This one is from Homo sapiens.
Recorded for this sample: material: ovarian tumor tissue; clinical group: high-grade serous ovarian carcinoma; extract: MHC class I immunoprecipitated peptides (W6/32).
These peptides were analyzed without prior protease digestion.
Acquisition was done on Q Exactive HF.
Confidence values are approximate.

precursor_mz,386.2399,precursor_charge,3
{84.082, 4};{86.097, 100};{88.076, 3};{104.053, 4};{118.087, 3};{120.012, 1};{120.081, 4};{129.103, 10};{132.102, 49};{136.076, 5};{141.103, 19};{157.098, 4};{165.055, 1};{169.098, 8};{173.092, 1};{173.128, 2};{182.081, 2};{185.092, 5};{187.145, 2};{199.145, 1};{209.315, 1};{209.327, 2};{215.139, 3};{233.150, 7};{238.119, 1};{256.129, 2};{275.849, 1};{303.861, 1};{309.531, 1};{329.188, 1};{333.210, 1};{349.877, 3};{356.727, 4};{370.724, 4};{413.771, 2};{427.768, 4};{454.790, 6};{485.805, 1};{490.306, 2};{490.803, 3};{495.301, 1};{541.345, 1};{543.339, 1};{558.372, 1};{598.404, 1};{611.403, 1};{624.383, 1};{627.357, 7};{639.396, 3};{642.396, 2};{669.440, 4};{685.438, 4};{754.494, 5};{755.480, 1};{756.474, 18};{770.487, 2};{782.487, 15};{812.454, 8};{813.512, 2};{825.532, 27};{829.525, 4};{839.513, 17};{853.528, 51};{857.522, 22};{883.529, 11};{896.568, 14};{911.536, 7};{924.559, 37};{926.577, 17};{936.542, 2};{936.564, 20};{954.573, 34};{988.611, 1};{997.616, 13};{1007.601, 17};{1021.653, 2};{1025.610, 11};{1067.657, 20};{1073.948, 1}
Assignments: 132.102 (y1); 233.150 (y2); 988.611 (y9); 543.339 (y10++); 169.098 (b2); 256.129 (b3); 627.357 (b6); 370.724 (b7++); 853.528 (b8); 924.559 (b9); 1025.610 (b10); 215.139 (y2-H2O); 755.480 (y7-H2O); 485.805 (y9-H2O++); 1067.657 (y10-H2O); 238.119 (b3-H2O); 1007.601 (b10-H2O); 141.103 (a2); 825.532 (a8); 896.568 (a9); 997.616 (a10); 157.098 (PS-CO internal); 173.092 (AT internal); 185.092 (PS internal); 84.082 (imm K-NH3); 86.097 (imm L/I)
Putative IDs:
#1 APSKSRLLATL: very strong
Mods: none | Molecular formula: C51H93N15O15 | Mass error: +0.3 ppm | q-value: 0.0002